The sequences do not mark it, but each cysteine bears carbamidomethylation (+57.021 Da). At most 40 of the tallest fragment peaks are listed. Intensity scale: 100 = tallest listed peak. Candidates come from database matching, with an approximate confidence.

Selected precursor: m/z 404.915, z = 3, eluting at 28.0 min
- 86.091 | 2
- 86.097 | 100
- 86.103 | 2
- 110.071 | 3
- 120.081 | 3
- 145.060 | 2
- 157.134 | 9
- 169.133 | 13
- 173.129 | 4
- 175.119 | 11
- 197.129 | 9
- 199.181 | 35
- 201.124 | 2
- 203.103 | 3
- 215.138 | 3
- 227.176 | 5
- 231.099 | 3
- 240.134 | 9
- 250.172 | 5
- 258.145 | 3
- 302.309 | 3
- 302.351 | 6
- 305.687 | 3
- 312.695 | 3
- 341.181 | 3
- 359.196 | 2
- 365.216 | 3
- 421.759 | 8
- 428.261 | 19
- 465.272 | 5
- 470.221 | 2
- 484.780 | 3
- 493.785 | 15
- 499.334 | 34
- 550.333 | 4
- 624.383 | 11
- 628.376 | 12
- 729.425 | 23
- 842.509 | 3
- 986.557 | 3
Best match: LLGSLTEPVKR
How sure: confident
Lower-ranked matches: n/a
Mods: none; Formula: C54H97N15O16; Calculated monoisotopic mass: 1211.7238 Da; Share of listed intensity explained: 82%; Backbone bonds with an ion: 8 of 10; Protein: Antigen GTA-2 (QR46_1338, A0A132NX99); Protein's organism: Giardia duodenalis; Neutral mass: 1211.723 Da
Fragment assignments: 86.097 -> imm(L/I), 145.060 -> internal GS, 169.133 -> internal PV-CO, 173.129 -> internal SL-CO, 175.119 -> y1+, 197.129 -> internal PV, 199.181 -> a2+, 201.124 -> internal SL, 203.103 -> internal TE-CO, 215.138 -> internal LT, 227.176 -> b2+, 231.099 -> internal TE, 240.134 -> internal LGS-H2O, 250.172 -> y4++, 258.145 -> internal LGS, 305.687 -> y5-H2O++, 365.216 -> y6++, 421.759 -> y7++, 465.272 -> y8++, 484.780 -> y9-H2O++, 493.785 -> y9++, 499.334 -> y4+, 550.333 -> y10++, 628.376 -> y5+, 729.425 -> y6+, 842.509 -> y7+, 986.557 -> y9+

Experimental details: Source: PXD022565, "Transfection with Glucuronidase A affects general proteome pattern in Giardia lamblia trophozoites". Organism: Giardia duodenalis assemblage B. Conditions of this sample: strain: WBC6; material: trophozoites; genotype: wild type (untransfected); medium: modified TYI-S-33. The peptides result from digestion with trypsin. Recorded with HCD fragmentation (instrument: Q Exactive HF).